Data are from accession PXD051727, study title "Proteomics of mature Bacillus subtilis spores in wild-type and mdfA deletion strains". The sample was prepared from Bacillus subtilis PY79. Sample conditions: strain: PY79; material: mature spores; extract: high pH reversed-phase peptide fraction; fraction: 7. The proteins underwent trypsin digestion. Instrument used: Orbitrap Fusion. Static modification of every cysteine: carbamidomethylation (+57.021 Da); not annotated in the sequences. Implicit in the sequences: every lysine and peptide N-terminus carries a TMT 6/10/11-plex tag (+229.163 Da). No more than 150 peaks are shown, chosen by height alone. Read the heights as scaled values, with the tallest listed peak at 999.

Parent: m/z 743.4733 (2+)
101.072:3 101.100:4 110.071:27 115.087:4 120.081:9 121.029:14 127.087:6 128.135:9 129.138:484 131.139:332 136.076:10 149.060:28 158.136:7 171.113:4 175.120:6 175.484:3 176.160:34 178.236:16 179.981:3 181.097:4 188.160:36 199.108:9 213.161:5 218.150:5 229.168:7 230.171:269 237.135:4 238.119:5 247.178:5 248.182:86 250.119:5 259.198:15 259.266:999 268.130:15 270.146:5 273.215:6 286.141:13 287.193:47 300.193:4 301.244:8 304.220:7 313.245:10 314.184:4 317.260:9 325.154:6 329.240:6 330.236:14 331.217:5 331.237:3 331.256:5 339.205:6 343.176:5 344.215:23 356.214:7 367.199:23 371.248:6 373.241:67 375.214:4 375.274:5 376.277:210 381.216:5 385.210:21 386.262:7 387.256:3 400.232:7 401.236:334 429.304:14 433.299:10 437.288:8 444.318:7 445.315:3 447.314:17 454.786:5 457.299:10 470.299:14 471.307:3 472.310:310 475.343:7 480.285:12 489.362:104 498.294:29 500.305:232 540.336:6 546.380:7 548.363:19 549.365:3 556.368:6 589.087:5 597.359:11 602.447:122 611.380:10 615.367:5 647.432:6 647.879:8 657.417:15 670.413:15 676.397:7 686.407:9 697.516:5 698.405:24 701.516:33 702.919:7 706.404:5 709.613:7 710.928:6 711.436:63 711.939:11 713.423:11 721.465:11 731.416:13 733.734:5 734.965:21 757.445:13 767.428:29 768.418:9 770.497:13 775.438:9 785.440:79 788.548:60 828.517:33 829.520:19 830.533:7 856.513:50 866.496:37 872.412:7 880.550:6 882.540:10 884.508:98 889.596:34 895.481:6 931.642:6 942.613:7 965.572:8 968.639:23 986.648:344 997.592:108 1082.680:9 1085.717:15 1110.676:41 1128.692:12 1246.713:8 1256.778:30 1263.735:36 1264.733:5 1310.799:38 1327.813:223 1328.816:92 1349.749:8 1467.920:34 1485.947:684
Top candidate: GNVPTSVLLK
Estimated confidence: confident
Calculated mass: 1484.9332 Da
Mass error: -0.8 ppm
Share of listed intensity explained: 64%
Bond coverage: 9 of 9
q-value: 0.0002
Protein match: Probable phosphate butyryltransferase (yqiS, P54530)
Residues: 94-103
Organism: Bacillus subtilis
Measured neutral mass: 1484.932 Da
Fragment ions: y1 = 376.277 | y2 = 489.362 | y3 = 602.447 | y4 = 701.516 | y5 = 788.548 | y6 = 889.596 | y7 = 986.648 | y8 = 1085.717 | b1 = 287.193 | b2 = 401.236 | b3 = 500.305 | b4 = 597.359 | b5 = 698.405 | b6 = 785.440 | b7 = 884.508 | b8 = 997.592 | b9 = 1110.676 | y5-NH3 2+ = 386.262 | y7-H2O = 968.639 | b6-H2O = 767.428 | b6-NH3 = 768.418 | b7-H2O = 866.496 | a1 = 259.198 | a2 = 373.241 | a3 = 472.310 | a5 = 670.413 | a6 = 757.445 | a7 = 856.513 | a9 = 1082.680 | prec-NH3 2+ = 734.965 | prec = 1485.947 | internal PT-CO = 171.113 | internal PT-H2O = 181.097 | internal PT = 199.108 | internal VL = 213.161 | internal PTS-H2O = 268.130 | internal PTS = 286.141 | internal SVL = 300.193 | internal VPTS = 385.210 | internal PTSVL = 498.294 | internal PTSVLL = 611.380 | cleaved tag = 230.171 | reporter = 128.135 | reporter = 129.138 | reporter = 131.139